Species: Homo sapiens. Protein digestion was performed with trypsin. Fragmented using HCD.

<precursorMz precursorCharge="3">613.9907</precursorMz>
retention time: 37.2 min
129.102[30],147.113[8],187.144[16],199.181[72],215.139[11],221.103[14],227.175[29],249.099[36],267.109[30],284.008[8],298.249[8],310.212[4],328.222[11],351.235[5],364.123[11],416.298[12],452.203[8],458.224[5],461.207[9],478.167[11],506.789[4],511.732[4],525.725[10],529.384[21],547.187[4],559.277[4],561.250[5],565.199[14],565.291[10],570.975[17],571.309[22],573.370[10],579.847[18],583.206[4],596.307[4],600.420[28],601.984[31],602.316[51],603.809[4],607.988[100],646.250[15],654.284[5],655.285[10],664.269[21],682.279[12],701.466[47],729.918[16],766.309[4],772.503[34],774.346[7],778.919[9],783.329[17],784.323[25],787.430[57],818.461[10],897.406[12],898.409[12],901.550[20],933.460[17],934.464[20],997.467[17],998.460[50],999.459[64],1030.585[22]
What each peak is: 129.10 y1-H2O, 147.11 y1, 199.18 internal LL-CO, 227.18 internal LL, 249.10 b2-H2O, 267.11 b2, 351.24 y6^2+, 364.12 b3-H2O, 416.30 y3, 458.22 internal KEEA, 461.21 b8-H2O^2+, 478.17 b4-H2O, 506.79 y9-H2O^2+, 525.73 b9-H2O^2+, 529.38 y4, 561.25 b10-H2O^2+, 565.20 b5-H2O, 570.98 y15^3+, 571.31 y15^3+ iso1, 579.85 y10^2+, 583.21 b5, 600.42 y5, 607.99 p-H2O^3+, 654.28 a6, 664.27 b6-H2O, 682.28 b6, 701.47 y6, 729.92 y13^2+, 772.50 y7, 778.92 y14-NH3^2+, 787.43 y14^2+, 901.55 y8, 1030.59 y9
Top candidate: EHDNSVKEEATALLRK [near certain]
Precursor error: +0.9 ppm
Matched intensity: 61%
Cleavages seen: 13 of 15
Protein: Centrosomal protein kizuna (KIZ, Q2M2Z5)
Order not shown by the fragments: N4-S5, L14-R15